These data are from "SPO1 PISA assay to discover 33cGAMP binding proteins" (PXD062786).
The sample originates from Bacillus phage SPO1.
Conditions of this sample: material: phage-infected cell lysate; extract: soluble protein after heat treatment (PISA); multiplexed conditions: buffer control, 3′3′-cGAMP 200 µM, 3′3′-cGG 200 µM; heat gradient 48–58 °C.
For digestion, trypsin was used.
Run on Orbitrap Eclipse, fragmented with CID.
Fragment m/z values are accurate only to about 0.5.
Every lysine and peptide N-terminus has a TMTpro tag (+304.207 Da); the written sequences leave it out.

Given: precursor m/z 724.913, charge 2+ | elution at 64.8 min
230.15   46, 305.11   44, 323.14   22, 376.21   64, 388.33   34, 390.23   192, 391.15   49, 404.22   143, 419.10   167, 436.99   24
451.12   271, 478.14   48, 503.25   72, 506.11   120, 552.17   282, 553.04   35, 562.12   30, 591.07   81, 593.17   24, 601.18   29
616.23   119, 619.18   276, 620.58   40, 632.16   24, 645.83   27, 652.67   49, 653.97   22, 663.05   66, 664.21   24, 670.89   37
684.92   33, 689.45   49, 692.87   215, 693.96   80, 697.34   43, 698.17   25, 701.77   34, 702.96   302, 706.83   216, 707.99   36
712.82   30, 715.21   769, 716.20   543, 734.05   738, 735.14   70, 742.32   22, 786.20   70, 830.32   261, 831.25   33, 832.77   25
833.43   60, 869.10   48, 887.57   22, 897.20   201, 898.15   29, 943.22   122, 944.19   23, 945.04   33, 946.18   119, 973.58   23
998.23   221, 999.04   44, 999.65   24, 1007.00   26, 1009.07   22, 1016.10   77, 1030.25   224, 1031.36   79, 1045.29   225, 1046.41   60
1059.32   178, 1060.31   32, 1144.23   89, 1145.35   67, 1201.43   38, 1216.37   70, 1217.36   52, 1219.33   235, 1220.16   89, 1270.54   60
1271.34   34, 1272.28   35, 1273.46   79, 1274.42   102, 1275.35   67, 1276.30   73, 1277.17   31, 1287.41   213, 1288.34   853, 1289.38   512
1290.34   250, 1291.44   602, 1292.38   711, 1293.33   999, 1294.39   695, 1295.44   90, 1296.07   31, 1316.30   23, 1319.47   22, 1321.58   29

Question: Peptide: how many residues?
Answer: Length: 7 residues.

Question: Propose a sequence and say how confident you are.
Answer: NSLDYTK - near certain

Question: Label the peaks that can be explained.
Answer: y3+ at 715.21, b4+ at 734.05, y2+ at 552.17, b3+ at 619.18, y1+ at 451.12, y4+ at 830.32, y6+ at 1030.25, b6+ at 998.23, b5+ at 897.20, b1+ at 419.10, y5+ at 943.22, b2+ at 506.11, a3+ at 591.07, y6+ 13C at 1031.36, b4+ 13C at 735.14, a2+ at 478.14, b6+ 13C at 999.04, y2+ 13C at 553.04, y4+ 13C at 831.25, b3-H2O+ at 601.18, b5+ 13C at 898.15, y5+ 13C at 944.19